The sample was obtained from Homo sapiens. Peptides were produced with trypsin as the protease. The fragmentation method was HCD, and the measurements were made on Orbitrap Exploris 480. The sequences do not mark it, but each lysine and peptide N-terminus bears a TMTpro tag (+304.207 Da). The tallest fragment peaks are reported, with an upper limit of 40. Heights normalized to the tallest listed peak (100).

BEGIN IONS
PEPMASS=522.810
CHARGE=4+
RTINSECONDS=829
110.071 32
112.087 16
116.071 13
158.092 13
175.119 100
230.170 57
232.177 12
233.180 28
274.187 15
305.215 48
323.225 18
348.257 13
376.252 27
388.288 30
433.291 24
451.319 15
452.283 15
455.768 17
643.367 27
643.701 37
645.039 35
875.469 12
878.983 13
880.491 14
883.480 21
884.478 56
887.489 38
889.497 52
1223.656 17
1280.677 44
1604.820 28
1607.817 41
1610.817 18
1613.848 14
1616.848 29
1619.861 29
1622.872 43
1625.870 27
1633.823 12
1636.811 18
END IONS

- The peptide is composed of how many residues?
  It has 11 residues.

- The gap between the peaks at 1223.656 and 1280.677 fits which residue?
  Gap 57.021: glycine (G), residue mass 57.021.

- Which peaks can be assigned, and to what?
  175.119 y1+, 305.215 tag ion, 1280.677 y9+, 376.252 b1+, 433.291 b3++, 1223.656 y8+, 455.768 y5++, 112.087 immonium R-NH3, 348.257 a1+, 158.092 y1-NH3+

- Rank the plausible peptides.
  AKGPSESSKER
Match confidence: very strong, 99%

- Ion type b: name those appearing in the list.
  b1 and b3.

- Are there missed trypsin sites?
  It contains 2, located after K2 and K9.